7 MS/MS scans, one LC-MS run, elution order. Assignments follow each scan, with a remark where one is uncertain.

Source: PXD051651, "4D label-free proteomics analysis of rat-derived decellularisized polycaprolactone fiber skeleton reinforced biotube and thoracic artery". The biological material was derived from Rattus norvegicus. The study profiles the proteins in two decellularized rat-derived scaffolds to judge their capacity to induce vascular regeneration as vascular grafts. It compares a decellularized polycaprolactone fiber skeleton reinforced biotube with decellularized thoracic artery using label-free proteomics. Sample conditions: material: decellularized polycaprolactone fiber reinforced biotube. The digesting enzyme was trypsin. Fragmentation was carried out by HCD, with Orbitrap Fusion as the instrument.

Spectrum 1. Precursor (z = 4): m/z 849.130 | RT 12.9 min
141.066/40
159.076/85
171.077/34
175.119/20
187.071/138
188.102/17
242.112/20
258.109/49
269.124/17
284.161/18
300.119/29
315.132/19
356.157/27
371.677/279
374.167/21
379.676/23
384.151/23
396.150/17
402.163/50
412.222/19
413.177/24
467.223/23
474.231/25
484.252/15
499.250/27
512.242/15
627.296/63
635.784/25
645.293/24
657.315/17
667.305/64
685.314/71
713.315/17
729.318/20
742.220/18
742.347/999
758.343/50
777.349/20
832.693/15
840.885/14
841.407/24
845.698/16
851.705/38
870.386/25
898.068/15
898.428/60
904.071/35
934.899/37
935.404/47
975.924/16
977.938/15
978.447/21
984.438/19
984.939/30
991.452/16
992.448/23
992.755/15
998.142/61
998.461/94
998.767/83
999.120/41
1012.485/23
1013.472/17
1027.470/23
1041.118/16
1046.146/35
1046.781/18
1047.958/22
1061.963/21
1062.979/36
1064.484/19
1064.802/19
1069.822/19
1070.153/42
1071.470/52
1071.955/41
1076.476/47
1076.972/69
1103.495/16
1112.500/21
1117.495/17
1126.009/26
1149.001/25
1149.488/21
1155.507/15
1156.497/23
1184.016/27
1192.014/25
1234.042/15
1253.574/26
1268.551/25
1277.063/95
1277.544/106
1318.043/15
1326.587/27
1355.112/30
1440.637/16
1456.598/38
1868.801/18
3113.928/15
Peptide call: GEAGSP[Oxidation]GIP[Oxidation]GP[Oxidation]KGEDGKDGSP[Oxidation]GEP[Oxidation]GANGVPGNP[Oxidation]GER
Estimated confidence: 40%
Close rivals: anything else 60%
Peaks accounted for: a2 at 159.076, int P[Oxidation]G at 171.077, y1 at 175.119, b2 at 187.071, int P[Oxidation]GA at 242.112, b3 at 258.109, int PGN at 269.124, int P[Oxidation]GI at 284.161, int P[Oxidation]GE at 300.119, b4 at 315.132, int P[Oxidation]GAN at 356.157, y7++ at 371.677, a5 at 374.167, b5-H2O at 384.151, b5 at 402.163, int P[Oxidation]GP[Oxidation]K at 412.222, int P[Oxidation]GANG at 413.177, y4 at 474.231, y13++ at 627.296, y6 at 645.293, b8-H2O at 667.305, b8 at 685.314, y7 at 742.347, b27+++ at 832.693, b18-NH3++ at 840.885, y8 at 841.407, b28+++ at 851.705, y9 at 898.428, b21++ at 977.938, b21++ 13C at 978.447, y10 at 1012.485, y33+++ at 1046.146, y22-NH3++ at 1047.958, b23-H2O++ at 1061.963, y34+++ at 1069.822, y34+++ 13C at 1070.153, y24++ at 1149.488, y13 at 1253.574, b28-NH3++ at 1268.551, b28++ at 1277.063, b29++ at 1326.587, y28++ at 1355.112

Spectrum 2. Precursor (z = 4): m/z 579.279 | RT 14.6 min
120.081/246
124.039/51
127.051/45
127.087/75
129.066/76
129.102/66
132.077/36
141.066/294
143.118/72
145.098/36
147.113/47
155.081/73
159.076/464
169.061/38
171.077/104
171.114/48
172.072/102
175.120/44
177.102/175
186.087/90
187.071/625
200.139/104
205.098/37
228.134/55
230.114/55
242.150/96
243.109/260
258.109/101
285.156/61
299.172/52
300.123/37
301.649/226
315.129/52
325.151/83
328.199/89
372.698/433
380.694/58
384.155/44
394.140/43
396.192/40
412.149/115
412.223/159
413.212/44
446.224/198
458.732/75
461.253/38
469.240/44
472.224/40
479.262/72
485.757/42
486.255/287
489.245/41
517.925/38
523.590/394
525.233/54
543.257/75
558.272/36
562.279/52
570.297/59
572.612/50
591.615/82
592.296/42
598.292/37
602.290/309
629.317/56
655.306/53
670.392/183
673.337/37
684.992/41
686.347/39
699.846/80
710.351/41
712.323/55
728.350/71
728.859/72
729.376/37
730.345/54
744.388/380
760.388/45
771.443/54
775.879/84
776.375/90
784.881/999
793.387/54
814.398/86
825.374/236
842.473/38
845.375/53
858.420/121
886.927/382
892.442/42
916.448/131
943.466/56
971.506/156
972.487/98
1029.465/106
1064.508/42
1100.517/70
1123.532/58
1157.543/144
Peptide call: GEAGNIGFP[Oxidation]GP[Oxidation]KGPSGDP[Oxidation]GKP[Oxidation]GEK
Estimated confidence: 75%
Close rivals: anything else 25%
Peaks accounted for: imm(F) at 120.081, int GP-CO at 127.087, int AG at 129.066, y1-H2O at 129.102, int IG-CO at 143.118, y1 at 147.113, int GP at 155.081, a2 at 159.076, b2-H2O at 169.061, int P[Oxidation]G at 171.077, int IG at 171.114, int GN at 172.072, int GF-CO at 177.102, b2 at 187.071, int NI-CO at 200.139, int GF at 205.098, int NI at 228.134, a3 at 230.114, int P[Oxidation]K at 242.150, int AGN at 243.109, b3 at 258.109, int GNI at 285.156, int GP[Oxidation]K at 299.172, b4 at 315.129, y7++ at 372.698, b5-NH3 at 412.149, int P[Oxidation]GP[Oxidation]K at 412.223, y4 at 446.224, int P[Oxidation]GP[Oxidation]KG at 469.240, y16+++ at 523.590, b6-NH3 at 525.233, y17+++ at 572.612, y18+++ at 591.615, y19+++ at 629.317, y21+++ at 686.347, b15++ at 699.846, b16++ at 728.350, y7 at 744.388, y16-H2O++ at 775.879, y16-NH3++ at 776.375, y16++ at 784.881, y17++ at 858.420, y18++ at 886.927, y9 at 916.448, y19++ at 943.466, b11 at 1029.465, y22++ at 1064.508, y11 at 1100.517, b12 at 1157.543

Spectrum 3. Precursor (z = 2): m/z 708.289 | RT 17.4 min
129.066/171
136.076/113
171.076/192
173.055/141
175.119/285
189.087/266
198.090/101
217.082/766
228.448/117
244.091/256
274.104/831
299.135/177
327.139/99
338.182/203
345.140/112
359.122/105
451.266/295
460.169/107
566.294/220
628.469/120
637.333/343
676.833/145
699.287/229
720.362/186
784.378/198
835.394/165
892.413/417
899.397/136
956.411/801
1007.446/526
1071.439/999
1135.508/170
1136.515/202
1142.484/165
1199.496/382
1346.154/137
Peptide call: TDGADGDM[Oxidation]ADLYR
Estimated confidence: 99%
Formula: C56H86N16O25S
Calculated mass: 1414.5671 Da
Backbone bonds with an ion: 11 of 12
Peaks accounted for: int GA at 129.066, imm(Y) at 136.076, int DG at 173.055, y1 at 175.119, a2 at 189.087, b2 at 217.082, int DGA at 244.091, b3 at 274.104, y2 at 338.182, b4 at 345.140, int DGAD at 359.122, y3 at 451.266, b5 at 460.169, y4 at 566.294, y5 at 637.333, precursor-H2O++ at 699.287, y6 at 784.378, y7-CH4SO at 835.394, y8-CH4SO at 892.413, y7 at 899.397, y8 at 956.411, y9-CH4SO at 1007.446, y9 at 1071.439, y11-CH4SO at 1135.508, y11-CH4SO 13C at 1136.515, y10 at 1142.484, y11 at 1199.496

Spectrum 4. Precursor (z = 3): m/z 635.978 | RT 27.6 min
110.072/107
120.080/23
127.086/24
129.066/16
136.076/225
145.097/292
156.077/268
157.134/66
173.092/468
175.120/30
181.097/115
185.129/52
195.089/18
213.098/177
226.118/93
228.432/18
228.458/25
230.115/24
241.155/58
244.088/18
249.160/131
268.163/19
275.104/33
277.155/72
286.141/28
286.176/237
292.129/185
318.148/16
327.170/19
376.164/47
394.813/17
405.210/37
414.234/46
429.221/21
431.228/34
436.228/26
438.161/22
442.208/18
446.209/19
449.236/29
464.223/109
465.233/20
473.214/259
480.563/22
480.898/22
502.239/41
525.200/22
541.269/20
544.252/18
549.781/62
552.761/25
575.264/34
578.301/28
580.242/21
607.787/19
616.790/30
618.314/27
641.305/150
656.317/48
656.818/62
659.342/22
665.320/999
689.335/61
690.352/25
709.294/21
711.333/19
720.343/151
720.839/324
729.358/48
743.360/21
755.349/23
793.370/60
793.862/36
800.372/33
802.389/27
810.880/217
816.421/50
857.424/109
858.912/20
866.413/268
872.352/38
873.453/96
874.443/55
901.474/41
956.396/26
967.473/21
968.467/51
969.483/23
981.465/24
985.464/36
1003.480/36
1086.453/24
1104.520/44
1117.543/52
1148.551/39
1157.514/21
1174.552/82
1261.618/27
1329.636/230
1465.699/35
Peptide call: TAIYQPQTHPQPAPYGH
Estimated confidence: 99%
Formula: C87H124N24O25
Calculated mass: 1904.9169 Da
Backbone bonds with an ion: 14 of 16
From protein: Fibronectin (Fn1, P04937)
Peaks accounted for: imm(H) at 110.072, imm(Y) at 136.076, a2 at 145.097, y1 at 156.077, int AI-CO at 157.134, b2 at 173.092, int AI at 185.129, y2-H2O at 195.089, y2 at 213.098, int QP at 226.118, int QT at 230.115, int IY-CO at 249.160, b3-H2O at 268.163, int IY at 277.155, b3 at 286.176, int YQ at 292.129, y3 at 376.164, int IYQ at 405.210, b4-H2O at 431.228, b4 at 449.236, int PQTH at 464.223, y4 at 473.214, y9++ at 502.239, y5 at 544.252, y10++ at 552.761, y11-H2O++ at 607.787, y11++ at 616.790, y6 at 641.305, y12-H2O++ at 656.317, y12-H2O++ 13C at 656.818, y12++ at 665.320, int PQTHPQ at 689.335, y13-H2O++ at 720.343, y13-NH3++ at 720.839, y13++ at 729.358, y14++ at 810.880, y15-NH3++ at 858.912, y8 at 866.413, y9 at 1003.480, y10 at 1104.520, y12 at 1329.636

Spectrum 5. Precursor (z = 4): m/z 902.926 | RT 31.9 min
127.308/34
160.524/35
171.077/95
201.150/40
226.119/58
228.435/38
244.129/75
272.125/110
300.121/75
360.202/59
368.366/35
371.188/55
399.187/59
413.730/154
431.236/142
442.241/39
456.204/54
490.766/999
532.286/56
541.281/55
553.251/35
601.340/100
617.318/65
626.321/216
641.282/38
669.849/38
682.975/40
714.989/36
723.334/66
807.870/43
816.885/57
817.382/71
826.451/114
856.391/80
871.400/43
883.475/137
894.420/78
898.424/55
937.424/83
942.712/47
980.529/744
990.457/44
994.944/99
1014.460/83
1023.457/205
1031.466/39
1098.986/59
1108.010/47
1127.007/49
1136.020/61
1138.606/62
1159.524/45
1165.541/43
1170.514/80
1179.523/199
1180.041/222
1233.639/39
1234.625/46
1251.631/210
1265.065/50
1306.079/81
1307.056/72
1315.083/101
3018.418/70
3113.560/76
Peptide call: AGDPGLQGPAGAPGEKGEPGDDGPSGSDGPPGPQGLAGQR isolated at M+1
Estimated confidence: 60%
Close rivals: anything else 40%
Peaks accounted for: int PQ at 226.119, y3 at 360.202, y8++ at 413.730, y4 at 431.236, y9++ at 442.241, y10++ at 490.766, y6 at 601.340, y8 at 826.451, y9 at 883.475, precursor-NH3++++ at 898.424, y10 at 980.529, y33+++ at 990.457, b25-H2O++ at 1098.986, b25++ at 1108.010, b30-NH3++ at 1306.079

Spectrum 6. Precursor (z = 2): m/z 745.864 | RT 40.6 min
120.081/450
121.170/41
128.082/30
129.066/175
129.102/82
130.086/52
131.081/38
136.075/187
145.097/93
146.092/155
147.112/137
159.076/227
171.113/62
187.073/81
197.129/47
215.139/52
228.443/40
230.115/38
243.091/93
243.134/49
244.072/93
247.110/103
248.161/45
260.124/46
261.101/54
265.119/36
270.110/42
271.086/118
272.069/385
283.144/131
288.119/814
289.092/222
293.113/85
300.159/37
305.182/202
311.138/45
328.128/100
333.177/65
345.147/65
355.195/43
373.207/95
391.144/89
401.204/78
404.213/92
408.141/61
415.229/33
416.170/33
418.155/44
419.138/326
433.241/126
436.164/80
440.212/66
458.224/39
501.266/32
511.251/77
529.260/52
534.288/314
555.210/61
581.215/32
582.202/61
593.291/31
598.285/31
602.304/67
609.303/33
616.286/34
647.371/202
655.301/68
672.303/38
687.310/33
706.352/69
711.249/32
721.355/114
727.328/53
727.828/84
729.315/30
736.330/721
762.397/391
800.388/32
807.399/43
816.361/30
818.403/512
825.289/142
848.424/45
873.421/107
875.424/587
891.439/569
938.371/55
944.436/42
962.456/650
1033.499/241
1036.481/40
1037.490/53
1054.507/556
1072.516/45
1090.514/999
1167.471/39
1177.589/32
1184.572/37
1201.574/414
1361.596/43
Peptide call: TGEIGASGPP[Oxidation]GFAGEK
Estimated confidence: 40%
Close rivals: anything else 60%
Peaks accounted for: imm(F) at 120.081, int GA at 129.066, y1-H2O at 129.102, y1-NH3 at 130.086, a2 at 131.081, y1 at 147.112, b2 at 159.076, int IG at 171.113, int GE at 187.073, int EI-CO at 215.139, int EI at 243.134, a3 at 260.124, b3-H2O at 270.110, b3 at 288.119, y3 at 333.177, a4 at 373.207, b4 at 401.204, y4 at 404.213, b5-H2O at 440.212, b5 at 458.224, a6 at 501.266, b6-H2O at 511.251, b6 at 529.260, b7-H2O at 598.285, y13++ at 602.304, b8-H2O at 655.301, y7 at 721.355, y8-H2O at 800.388, y8 at 818.403, y9 at 875.424, y10 at 962.456, y11 at 1033.499, y12 at 1090.514

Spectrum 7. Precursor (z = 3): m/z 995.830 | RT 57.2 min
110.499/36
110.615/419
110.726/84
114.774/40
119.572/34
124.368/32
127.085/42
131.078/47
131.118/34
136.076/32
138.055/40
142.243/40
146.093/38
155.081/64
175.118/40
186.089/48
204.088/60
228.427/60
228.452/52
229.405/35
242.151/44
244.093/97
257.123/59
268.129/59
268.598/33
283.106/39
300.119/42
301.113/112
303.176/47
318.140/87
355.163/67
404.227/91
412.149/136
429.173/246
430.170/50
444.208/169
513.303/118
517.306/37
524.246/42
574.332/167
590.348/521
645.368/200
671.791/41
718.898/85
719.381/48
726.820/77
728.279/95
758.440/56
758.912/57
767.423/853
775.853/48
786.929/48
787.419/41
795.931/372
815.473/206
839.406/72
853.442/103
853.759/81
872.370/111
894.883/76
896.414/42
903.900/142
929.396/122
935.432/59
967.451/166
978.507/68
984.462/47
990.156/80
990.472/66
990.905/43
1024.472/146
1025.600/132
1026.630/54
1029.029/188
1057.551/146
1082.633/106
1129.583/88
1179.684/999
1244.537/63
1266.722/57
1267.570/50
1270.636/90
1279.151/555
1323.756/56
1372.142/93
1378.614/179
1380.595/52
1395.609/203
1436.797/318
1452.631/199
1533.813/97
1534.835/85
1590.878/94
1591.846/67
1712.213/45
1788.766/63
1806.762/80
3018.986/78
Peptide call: GDAGQP[Oxidation]GEKGP[Oxidation]P[Oxidation]GAQGPP[Oxidation]GSPGPLGIAGLTGAR
Estimated confidence: 70%
Close rivals: anything else 30%
Peaks accounted for: int GP-CO at 127.085, int GP at 155.081, y1 at 175.118, int GQ at 186.089, int GIA at 242.151, b3 at 244.093, int AGQ at 257.123, int GPP[Oxidation] at 268.129, b4-H2O at 283.106, int P[Oxidation]GE at 300.119, b4 at 301.113, y3 at 303.176, int P[Oxidation]P[Oxidation]GA at 355.163, y4 at 404.227, b5-NH3 at 412.149, b5 at 429.173, y11++ at 513.303, y5 at 517.306, int P[Oxidation]GAQGP at 524.246, y6 at 574.332, y13++ at 590.348, y7 at 645.368, y16++ at 718.898, b16++ at 726.820, b8 at 728.279, y8 at 758.440, y17-NH3++ at 758.912, y17++ at 767.423, y18-H2O++ at 786.929, y18-NH3++ at 787.419, y18++ at 795.931, y9 at 815.473, b20-H2O++ at 894.883, b20++ at 903.900, precursor-NH3+++ at 990.156, y11 at 1025.600, y12 at 1082.633, y25++ at 1129.583, y13 at 1179.684, y14 at 1266.722, b14 at 1267.570, y28-NH3++ at 1270.636, y28++ at 1279.151, y15 at 1323.756, b15-NH3 at 1378.614, b15 at 1395.609, y16 at 1436.797, b16 at 1452.631, y17 at 1533.813, y18 at 1590.878, b20-H2O at 1788.766, b20 at 1806.762